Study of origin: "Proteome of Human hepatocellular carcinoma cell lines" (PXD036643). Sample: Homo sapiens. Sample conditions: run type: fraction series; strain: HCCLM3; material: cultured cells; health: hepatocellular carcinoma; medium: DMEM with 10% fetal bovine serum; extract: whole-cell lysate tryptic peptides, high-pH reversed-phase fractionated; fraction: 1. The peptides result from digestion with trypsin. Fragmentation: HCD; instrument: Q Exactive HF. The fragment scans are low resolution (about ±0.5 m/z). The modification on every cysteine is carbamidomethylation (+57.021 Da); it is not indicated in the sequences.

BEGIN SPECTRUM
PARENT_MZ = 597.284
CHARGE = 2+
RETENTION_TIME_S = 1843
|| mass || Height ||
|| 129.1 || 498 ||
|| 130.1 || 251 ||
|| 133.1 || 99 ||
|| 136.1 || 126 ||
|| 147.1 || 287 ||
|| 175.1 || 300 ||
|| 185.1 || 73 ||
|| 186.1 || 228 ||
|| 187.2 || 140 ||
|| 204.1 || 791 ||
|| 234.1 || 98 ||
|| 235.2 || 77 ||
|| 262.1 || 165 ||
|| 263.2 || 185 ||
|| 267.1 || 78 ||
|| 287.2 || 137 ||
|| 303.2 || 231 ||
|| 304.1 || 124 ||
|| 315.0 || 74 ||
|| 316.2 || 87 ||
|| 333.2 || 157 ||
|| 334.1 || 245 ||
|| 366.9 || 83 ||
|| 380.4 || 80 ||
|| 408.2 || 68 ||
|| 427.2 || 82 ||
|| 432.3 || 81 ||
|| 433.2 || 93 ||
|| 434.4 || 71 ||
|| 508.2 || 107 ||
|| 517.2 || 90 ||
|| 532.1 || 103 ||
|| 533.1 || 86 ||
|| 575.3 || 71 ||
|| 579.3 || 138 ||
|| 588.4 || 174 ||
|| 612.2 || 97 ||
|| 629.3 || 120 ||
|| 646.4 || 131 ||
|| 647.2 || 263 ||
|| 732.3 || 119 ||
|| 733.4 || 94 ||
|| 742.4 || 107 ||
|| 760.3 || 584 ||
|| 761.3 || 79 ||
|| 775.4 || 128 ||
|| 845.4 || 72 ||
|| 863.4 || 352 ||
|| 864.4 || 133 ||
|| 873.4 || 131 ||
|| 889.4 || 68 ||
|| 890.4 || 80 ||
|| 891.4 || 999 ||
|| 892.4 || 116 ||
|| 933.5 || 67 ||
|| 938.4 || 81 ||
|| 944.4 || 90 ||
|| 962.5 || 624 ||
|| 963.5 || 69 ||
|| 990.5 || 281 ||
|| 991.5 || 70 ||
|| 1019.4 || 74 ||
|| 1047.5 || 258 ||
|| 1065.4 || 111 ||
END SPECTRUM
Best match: EMDRDLMVGK (confidence 0.99)
Theoretical neutral mass: 1192.5580 Da
Intensity explained: 58%
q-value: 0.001
Species: Homo sapiens
Precursor neutral mass: 1192.553 Da
Termini: one end was not made by the enzyme
Order not shown by the fragments: E1-M2, D3-D5
Fragment annotation: y1 147.1, y2 204.1, y3 303.2, y8 933.5, b5 647.2, b6 760.3, b7 891.4, b8 990.5, y1-H2O 129.1, y2-H2O 186.1, b5-H2O 629.3, b6-H2O 742.4, b7-H2O 873.4, a6 732.3, a7 863.4, a8 962.5, a9 1019.4, b9 or y9-NH3 1047.5, p-H2O 2+ 588.4, b6 13C 761.3, b7 13C 892.4, b8 13C 991.5